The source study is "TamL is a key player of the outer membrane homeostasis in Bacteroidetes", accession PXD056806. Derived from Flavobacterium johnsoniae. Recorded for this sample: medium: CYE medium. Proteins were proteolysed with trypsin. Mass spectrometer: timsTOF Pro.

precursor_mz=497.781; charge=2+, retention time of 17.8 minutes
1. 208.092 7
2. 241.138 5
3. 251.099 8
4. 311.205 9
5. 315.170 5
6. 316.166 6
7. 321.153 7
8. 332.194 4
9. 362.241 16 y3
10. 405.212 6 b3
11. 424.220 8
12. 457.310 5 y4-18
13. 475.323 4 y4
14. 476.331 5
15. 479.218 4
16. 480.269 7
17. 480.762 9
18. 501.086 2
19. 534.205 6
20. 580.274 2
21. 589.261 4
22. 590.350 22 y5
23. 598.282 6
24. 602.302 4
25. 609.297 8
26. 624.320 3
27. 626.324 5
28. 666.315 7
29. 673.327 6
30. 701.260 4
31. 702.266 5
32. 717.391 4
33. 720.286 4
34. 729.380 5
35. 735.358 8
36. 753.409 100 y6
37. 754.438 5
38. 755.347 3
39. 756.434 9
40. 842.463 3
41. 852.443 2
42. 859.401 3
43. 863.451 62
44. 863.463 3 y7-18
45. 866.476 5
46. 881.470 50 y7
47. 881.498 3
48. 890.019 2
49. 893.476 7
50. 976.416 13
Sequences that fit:
#1 LQYDLSKK: firm
Formula: C45H75N11O14; Calculated monoisotopic mass: 993.5495 Da; Explained intensity: 42%; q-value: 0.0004; From protein: Outer membrane protein beta-barrel domain-containing protein (SAMN05444388_102608, A0A1M6WKS6); Protein positions: 59-66; Measured neutral mass: 993.547 Da; Residues the ladder does not order: S6-K8